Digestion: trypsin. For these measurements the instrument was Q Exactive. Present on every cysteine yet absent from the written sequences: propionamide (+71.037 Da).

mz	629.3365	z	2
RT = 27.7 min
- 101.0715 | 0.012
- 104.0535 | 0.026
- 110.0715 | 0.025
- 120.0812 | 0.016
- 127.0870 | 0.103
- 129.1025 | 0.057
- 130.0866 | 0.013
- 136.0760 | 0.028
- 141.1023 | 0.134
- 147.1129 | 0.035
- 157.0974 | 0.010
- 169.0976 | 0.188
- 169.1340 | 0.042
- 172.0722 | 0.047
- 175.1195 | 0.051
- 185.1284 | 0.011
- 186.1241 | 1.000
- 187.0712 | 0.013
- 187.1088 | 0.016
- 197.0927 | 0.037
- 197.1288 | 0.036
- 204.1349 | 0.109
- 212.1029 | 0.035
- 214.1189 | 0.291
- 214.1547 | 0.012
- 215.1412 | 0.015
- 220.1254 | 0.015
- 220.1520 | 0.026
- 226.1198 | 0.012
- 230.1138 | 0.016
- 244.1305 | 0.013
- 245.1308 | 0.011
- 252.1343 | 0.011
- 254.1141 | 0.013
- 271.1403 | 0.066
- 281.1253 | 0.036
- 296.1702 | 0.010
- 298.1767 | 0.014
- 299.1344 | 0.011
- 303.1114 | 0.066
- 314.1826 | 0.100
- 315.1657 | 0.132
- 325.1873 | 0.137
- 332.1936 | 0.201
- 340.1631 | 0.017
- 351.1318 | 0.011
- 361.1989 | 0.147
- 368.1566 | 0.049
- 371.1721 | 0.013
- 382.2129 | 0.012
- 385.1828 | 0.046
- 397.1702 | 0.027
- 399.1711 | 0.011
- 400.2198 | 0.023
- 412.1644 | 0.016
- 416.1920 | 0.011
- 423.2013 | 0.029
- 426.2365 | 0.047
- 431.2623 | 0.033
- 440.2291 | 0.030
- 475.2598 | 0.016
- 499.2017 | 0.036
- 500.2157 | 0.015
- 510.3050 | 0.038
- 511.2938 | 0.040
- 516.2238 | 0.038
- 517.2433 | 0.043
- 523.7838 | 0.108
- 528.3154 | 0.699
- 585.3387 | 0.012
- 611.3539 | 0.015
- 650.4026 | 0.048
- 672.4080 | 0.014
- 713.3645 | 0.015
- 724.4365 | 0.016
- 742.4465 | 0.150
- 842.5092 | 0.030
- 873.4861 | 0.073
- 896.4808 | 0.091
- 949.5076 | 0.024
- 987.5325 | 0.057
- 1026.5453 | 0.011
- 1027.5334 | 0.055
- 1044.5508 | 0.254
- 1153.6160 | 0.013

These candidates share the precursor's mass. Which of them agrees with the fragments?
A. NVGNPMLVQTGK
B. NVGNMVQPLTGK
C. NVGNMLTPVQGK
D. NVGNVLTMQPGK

C, that is, NVGNMLTPVQGK.

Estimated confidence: near certain
Fragment ions:
147.1129 y1
204.1349 y2
332.1936 y3
431.2623 y4
528.3154 y5
742.4465 y7
873.4861 y8
987.5325 y9
1044.5508 y10
214.1189 b2
271.1403 b3
385.1828 b4
516.2238 b5
129.1025 y1-H2O
130.0866 y1-NH3
187.1088 y2-NH3
314.1826 y3-H2O
315.1657 y3-NH3
611.3539 y6-H2O
724.4365 y7-H2O
1026.5453 y10-H2O
1027.5334 y10-NH3
197.0927 b2-NH3
254.1141 b3-NH3
368.1566 b4-NH3
499.2017 b5-NH3
186.1241 a2
157.0974 internal VG
169.1340 internal PV-CO
172.0722 internal GN
197.1288 internal PV
215.1412 internal LT
245.1308 internal ML
298.1767 internal TPV
303.1114 internal GNM
325.1873 internal PVQ
426.2365 internal TPVQ
101.0715 immonium Q
104.0535 immonium M